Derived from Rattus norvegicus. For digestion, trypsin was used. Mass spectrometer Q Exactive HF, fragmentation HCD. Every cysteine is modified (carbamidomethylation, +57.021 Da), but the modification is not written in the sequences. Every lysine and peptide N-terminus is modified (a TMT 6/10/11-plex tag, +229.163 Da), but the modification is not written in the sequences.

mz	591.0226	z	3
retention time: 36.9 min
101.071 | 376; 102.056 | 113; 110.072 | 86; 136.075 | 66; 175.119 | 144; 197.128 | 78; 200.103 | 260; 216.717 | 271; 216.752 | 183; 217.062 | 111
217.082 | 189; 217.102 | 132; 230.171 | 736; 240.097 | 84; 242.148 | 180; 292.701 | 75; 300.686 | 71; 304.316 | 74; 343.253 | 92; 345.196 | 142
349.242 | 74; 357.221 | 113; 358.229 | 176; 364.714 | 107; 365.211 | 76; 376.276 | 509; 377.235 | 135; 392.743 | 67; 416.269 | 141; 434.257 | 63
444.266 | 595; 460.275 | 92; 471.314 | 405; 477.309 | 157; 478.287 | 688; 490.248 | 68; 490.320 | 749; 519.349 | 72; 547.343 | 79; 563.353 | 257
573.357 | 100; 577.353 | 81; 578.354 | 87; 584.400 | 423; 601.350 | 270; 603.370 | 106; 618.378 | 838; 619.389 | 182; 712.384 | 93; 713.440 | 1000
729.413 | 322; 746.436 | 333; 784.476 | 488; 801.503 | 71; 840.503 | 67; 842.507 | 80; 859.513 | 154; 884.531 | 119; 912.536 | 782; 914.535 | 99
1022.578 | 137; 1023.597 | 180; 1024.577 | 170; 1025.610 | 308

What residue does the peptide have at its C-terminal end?
Lysine (K).

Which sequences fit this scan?
QLLEAQLQQNK [99%]

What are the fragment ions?
  101.07 immonium Q
  102.06 immonium E
  200.10 internal AQ
  230.17 intact tag
  242.15 internal QL
  358.23 b1
  365.21 y4-NH3²⁺
  376.28 y1
  471.31 b2
  490.32 y2
  584.40 b3
  601.35 y3-NH3
  618.38 y3
  713.44 b4
  729.41 y4-NH3
  746.44 y4
  784.48 b5
  859.51 y5
  912.54 b6
  1025.61 b7

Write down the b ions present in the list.
b1, b2, b3, b4, b5, b6 and b7.

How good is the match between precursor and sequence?
From the calculated m/z, 591.0208, an error of +3.1 ppm follows.

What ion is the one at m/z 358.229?
m/z 358.229, ion b1, the first residue (Q), charge 1+.